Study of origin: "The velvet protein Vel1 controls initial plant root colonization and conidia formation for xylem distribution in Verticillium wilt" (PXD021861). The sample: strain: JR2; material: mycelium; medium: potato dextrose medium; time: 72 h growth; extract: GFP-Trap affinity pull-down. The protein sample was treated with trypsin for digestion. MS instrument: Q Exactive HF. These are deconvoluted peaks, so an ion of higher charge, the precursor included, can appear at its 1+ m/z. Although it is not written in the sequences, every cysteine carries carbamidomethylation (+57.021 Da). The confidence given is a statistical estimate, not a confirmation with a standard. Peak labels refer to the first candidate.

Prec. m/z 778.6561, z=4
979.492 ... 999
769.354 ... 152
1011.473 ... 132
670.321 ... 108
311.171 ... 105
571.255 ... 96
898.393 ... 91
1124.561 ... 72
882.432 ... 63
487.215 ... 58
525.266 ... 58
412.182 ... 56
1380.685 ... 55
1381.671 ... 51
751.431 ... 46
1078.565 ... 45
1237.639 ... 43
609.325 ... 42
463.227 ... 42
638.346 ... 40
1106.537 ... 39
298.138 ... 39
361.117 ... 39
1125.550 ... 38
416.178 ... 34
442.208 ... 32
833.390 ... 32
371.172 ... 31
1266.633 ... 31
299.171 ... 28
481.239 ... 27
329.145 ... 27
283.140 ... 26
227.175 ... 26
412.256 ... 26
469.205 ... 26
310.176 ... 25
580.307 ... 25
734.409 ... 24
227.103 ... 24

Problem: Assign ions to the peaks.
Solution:
  310.176 y(2) +YK
  609.325 y(5) +AEV
  769.354 y(6) +C
  882.432 y(7) +I
  979.492 y(8) +P
  1078.565 y(9) +V
  1266.633 y(11) +ST
  1380.685 y(12) +N
  329.145 b(4)
  416.178 b(5) +S
  487.215 b(6) +A
  898.393 b(10)
  1011.473 b(11) +L
  1124.561 b(12) +L
  1237.639 b(13) +I
  469.205 b(6)-H2O
  227.103 PE internal
  227.175 LL internal
  283.140 ANP internal
  298.138 APE internal
  299.171 ANL internal
  311.171 NPV internal
  361.117 CAE internal
  371.172 PIC internal
  412.182 PEAN internal
  412.256 ANLL internal
  525.266 PEANL internal
  571.255 PICAE internal
  638.346 PEANLL internal
  670.321 PICAEV internal

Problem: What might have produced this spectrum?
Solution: AAADSAPEANLLIIANPVNSTVPICAEVYK, almost certain, 99%